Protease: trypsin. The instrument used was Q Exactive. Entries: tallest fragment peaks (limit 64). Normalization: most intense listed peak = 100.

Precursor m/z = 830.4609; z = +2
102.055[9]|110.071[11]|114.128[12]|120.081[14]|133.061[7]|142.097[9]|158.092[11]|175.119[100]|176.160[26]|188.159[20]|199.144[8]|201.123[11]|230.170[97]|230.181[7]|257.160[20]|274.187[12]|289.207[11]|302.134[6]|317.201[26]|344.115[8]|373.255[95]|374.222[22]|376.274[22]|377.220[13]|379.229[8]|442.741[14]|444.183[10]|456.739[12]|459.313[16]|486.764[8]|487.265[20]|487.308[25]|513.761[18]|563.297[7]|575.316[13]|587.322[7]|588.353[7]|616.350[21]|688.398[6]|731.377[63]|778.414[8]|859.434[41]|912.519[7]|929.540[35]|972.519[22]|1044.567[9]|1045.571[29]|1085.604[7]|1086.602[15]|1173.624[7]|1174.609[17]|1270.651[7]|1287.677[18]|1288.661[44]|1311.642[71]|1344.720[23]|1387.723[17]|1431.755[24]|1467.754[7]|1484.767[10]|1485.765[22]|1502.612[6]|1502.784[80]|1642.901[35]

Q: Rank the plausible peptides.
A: (tmt)-SGLEDQLLSDVVR
Estimated confidence: 99%

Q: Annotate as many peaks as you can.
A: 175.12 (y1); 230.17 (tag ion); 373.26 (y3); 731.38 (b5); 859.43 (b6); 929.54 (y8); 317.20 (b1); 487.31 (b3); 374.22 (b2); 972.52 (b7); 616.35 (b4); 257.16 (y2-17); 459.31 (a3); 575.32 (y5); 274.19 (y2); 201.12 (internal LS); 289.21 (a1); 158.09 (y1-17); 1044.57 (y9); 102.06 (imm E); 199.14 (internal VV); 1085.60 (b8); 912.52 (y8-17); 588.35 (a4); 302.13 (internal SDV); 688.40 (y6)

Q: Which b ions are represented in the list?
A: b1, b2, b3, b4, b5, b6, b7 and b8.